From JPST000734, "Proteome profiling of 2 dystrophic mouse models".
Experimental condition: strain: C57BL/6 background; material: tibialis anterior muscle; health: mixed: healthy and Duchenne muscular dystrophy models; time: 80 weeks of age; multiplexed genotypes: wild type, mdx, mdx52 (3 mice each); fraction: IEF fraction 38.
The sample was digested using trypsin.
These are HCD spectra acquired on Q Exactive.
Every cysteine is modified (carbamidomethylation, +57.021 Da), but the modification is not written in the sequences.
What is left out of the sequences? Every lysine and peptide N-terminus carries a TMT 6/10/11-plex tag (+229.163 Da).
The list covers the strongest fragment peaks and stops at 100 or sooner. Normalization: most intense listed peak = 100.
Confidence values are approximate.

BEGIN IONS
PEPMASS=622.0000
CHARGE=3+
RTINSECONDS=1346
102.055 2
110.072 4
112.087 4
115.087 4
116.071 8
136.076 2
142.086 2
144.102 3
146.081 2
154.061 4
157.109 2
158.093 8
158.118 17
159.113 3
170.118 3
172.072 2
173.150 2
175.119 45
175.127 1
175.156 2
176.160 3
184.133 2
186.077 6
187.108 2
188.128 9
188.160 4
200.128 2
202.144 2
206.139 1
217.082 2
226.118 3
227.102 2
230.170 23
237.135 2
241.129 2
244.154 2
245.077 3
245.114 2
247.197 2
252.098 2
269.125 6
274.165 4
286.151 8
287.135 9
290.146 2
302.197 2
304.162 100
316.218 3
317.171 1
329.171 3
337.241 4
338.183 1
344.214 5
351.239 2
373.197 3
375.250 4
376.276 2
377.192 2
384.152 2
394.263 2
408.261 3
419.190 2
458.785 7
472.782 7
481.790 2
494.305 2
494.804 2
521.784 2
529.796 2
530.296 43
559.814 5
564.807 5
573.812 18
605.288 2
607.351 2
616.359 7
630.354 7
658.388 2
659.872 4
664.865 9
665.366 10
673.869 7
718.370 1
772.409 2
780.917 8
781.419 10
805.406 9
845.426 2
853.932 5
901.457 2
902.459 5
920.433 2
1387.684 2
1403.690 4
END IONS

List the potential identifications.
NKNEDSLSVDER (99%)

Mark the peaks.
E immonium 102.055, R-NH3 immonium 112.087, y1-H2O 157.109, y1-NH3 158.093, internal-SV-CO 159.113, y1 175.119, internal-SV 187.108, internal-ED-CO 217.082, intact tag 230.170, internal-ED 245.077, y2-H2O 286.151, y2-NH3 287.135, y2 304.162, a1 316.218, b1 344.214, b2 2+ 351.239, b3 2+ 408.261, y3 419.190, b4 2+ 472.782, b5-NH3 2+ 521.784, b5 2+ 530.296, b6-H2O 2+ 564.807, b6 2+ 573.812, y5 605.288, b7 2+ 630.354, b8-H2O 2+ 664.865, b8-H2O 2+ 13C 665.366, b8 2+ 673.869, y6 718.370, b10-NH3 2+ 772.409, b10 2+ 780.917, b10 2+ 13C 781.419, y7 805.406, y8 920.433

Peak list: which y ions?
y1, y2, y3, y5, y6, y7 and y8.

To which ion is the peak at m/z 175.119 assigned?
The signal at m/z 175.119 is annotated y1: the last residue (R), charge 1+.

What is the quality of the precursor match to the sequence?
The expected m/z is 621.9986, making the error +2.3 ppm.

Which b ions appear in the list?
b1, b2, b3, b4, b5, b6, b7, b8 and b10.